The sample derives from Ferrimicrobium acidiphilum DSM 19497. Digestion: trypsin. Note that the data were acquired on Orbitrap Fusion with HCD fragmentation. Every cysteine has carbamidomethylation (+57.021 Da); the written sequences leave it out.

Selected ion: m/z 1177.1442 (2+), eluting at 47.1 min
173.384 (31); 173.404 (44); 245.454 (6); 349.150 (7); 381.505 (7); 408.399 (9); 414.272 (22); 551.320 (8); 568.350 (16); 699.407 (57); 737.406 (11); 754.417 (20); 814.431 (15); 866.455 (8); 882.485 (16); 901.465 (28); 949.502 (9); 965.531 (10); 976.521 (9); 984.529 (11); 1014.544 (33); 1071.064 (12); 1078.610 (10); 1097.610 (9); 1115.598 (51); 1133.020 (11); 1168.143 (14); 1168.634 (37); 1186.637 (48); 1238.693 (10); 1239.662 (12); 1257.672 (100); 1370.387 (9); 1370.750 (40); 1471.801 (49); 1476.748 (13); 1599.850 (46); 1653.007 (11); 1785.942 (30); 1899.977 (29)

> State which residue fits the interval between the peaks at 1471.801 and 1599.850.
The two peaks differ by 128.049; this matches glutamine (Q), residue mass 128.059.

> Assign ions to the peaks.
414.272 [y4], 699.407 [y7 +PTS], 814.431 [y8 +D], 901.465 [y9 +S], 1014.544 [y10 +L], 1115.598 [y11 +T], 1186.637 [y12 +A], 1257.672 [y13 +A], 1370.750 [y14 +I], 1471.801 [y15 +T], 1599.850 [y16 +Q], 1785.942 [y17 +W], 1899.977 [y18 +N], 1071.064 [y21++ +AGL], 568.350 [b6], 754.417 [b7 +W], 882.485 [b8 +Q], 1238.693 [b12], 1239.662 [y13-H2O], 551.320 [b6-NH3], 737.406 [b7-NH3], 965.531 [b9-H2O], 1078.610 [b10-H2O], 1168.143 [precursor-H2O++], 1168.634 [precursor-NH3++]

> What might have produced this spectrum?
VLAGLNWQTIAATLSDPTSPVAK, 99%